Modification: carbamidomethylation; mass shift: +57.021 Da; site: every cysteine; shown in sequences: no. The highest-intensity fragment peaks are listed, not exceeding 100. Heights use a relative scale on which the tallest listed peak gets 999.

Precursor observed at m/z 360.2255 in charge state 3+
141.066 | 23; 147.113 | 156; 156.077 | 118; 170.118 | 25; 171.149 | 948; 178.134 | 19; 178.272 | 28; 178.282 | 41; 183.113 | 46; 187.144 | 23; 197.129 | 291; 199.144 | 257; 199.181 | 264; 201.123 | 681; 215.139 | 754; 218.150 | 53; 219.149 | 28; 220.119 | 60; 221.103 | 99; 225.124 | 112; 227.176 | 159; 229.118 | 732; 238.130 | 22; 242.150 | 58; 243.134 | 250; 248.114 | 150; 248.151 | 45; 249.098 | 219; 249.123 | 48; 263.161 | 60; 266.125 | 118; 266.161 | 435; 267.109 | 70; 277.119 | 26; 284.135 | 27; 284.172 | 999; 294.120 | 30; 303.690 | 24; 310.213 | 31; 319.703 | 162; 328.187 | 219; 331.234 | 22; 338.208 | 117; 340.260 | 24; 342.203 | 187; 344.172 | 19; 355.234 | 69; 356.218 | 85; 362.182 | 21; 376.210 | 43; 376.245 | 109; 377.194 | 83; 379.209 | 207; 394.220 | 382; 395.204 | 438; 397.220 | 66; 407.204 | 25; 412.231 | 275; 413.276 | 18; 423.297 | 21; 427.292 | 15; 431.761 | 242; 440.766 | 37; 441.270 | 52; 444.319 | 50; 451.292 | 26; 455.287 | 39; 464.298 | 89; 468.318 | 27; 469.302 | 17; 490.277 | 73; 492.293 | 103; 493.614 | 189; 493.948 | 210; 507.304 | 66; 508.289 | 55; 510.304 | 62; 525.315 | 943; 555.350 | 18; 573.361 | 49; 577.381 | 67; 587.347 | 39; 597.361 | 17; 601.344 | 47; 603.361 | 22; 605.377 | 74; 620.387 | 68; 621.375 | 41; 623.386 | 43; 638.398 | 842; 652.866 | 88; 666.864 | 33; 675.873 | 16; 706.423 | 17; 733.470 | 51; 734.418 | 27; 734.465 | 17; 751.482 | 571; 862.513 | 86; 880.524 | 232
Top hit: VVELLLQHK (0.99)
Chemical formula: C50H87N13O13; Calculated mass: 1077.6546 Da; Precursor error: +0.0 ppm; Protein: BRCA1-associated RING domain protein 1 (BARD1, Q99728); Taxon: Homo sapiens; Stretches of unproven order: none
Marked peaks:
y1+ +K	147.113
y2+ +H	284.172
y3+ +Q	412.231
y4+ +L	525.315
y4++	263.161
y5+ +L	638.398
y5++	319.703
y6+ +L	751.482
y6++	376.245
y7+ +E	880.524
y7++	440.766
b2+ +VV	199.144
b3+ +E	328.187
b4+ +L	441.270
y2-H2O+	266.161
y3-H2O+	394.220
y3-NH3+	395.204
y4-H2O+	507.304
y4-NH3+	508.289
y5-NH3+	621.375
y7-H2O+	862.513
y7-H2O++	431.761
a2+	171.149
a4+	413.276
LL-CO internal	199.181
VE-CO internal	201.123
EL-CO internal	215.139
EL-H2O internal	225.124
LL internal	227.176
VE internal	229.118
QH-CO internal	238.130
LQ internal	242.150
EL internal	243.134
QH internal	266.125
ELL-H2O internal	338.208
LLL internal	340.260
VEL internal	342.203
LLQ internal	355.234
ELL internal	356.218
LQH internal	379.209
VELL internal	455.287
LLLQ internal	468.318
ELLL internal	469.302
LLQH internal	492.293

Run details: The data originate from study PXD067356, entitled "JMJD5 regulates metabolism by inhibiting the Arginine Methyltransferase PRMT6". Species in the dataset: Homo sapiens and Mus musculus. Recorded for this sample: genotype: JMJD5 wild type. The sample was digested using trypsin. Acquisition: HCD on Orbitrap Fusion Lumos.